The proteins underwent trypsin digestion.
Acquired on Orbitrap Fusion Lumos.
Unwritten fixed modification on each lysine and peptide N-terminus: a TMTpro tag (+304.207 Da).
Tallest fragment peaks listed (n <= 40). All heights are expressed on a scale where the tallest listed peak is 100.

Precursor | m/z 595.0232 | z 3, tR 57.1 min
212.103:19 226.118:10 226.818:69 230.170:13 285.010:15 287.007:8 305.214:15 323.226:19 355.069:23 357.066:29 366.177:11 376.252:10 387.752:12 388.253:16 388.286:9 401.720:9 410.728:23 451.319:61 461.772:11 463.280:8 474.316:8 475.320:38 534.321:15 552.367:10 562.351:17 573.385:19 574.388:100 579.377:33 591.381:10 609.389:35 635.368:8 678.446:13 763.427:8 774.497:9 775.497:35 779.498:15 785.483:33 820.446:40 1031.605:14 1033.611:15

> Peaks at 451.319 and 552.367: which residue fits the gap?
Peak-to-peak difference 101.048; matches threonine (T), residue mass 101.048.

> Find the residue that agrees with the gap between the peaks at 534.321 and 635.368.
It works out to 101.047, which fits threonine (T) (residue mass 101.048).

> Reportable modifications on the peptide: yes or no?
No, none to report.

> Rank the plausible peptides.
GTATQGIAGIGTK
Match probability: 0.99

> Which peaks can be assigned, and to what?
451.32 (y1), 820.45 (b6), 609.39 (y3), 305.21 (intact tag), 779.50 (y5), 534.32 (b3), 552.37 (y2), 591.38 (y3-18), 763.43 (b5), 635.37 (b4), 463.28 (b2)

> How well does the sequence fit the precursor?
The error is -1.0 ppm relative to the theoretical m/z of 595.0238.

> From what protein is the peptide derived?
Hypothetical abductin-like protein (Bd0834, Q6MPL5), residues 560 to 572.

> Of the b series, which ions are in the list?
b2, b3, b4, b5 and b6.

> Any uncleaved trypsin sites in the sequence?
Count: 0.